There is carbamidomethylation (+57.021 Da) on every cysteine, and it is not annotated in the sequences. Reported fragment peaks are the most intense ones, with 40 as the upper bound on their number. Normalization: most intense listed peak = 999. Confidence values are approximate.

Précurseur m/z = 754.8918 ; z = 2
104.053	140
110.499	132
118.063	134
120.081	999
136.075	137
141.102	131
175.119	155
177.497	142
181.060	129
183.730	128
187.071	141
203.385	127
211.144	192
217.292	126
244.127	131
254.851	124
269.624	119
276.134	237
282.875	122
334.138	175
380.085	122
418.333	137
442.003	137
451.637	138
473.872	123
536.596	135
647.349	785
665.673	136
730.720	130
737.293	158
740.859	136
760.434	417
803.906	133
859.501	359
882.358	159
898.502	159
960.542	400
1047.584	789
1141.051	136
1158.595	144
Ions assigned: 175.119 y1 +R, 647.349 y5, 760.434 y6 +L, 859.501 y7 +V, 960.542 y8 +T, 1047.584 y9 +S, 187.071 b2 +DA, 334.138 b3 +F, 211.144 internal LP, 276.134 internal FQ, 120.081 imm. F
Sequence: DAFQSTVLPVFER [0.99]
Mods: none
Chemical formula: C69H105N17O21
Error: +1.3 ppm
Bonds covered: 8 of 12
Protein's organism: Sparus aurata
Neutral mass: 1507.769 Da

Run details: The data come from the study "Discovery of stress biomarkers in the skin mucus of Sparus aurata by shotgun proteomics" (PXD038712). Source species: Sparus aurata. Sample conditions: material: skin mucus; treatment: hypoxia. Protease for the digest: trypsin. Mass spectrometer: Q Exactive.